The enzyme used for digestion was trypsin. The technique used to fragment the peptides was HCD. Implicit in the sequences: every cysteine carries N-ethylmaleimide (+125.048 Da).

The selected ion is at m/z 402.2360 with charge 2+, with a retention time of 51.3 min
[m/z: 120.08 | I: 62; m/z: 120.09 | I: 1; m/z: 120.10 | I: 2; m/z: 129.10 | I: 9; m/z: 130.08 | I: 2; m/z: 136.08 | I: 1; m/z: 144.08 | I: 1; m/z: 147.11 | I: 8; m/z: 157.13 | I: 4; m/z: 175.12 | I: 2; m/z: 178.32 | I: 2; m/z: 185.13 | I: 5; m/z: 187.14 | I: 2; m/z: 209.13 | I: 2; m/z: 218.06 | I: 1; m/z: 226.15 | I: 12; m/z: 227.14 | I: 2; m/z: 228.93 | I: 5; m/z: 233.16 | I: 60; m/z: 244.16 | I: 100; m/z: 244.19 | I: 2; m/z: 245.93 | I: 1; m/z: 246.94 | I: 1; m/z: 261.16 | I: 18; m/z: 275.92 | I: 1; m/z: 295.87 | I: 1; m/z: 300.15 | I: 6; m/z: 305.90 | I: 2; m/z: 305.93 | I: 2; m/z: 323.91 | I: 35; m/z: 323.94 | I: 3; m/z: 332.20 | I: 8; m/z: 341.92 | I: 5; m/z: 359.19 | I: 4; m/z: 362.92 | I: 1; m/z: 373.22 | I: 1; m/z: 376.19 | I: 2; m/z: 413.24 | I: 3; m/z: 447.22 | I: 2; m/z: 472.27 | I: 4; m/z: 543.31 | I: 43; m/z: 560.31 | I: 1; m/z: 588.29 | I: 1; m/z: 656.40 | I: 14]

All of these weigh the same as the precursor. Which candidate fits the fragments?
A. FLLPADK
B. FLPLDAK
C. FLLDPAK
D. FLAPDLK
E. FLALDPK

The answer is FLALDPK, option E.

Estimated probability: 0.99
Peak labels: y2+ = 244.16; imm(F) = 120.08; a2+ = 233.16; y5+ = 543.31; b2+ = 261.16; y6+ = 656.40; y2-H2O+ = 226.15; y1-H2O+ = 129.10; y1+ = 147.11; b3+ = 332.20; internal-ALD = 300.15; internal-LA = 185.13; y3+ = 359.19; y4+ = 472.27; internal-LA-CO = 157.13; internal-LALD = 413.24; y1-NH3+ = 130.08; y2-NH3+ = 227.14; b5+ = 560.31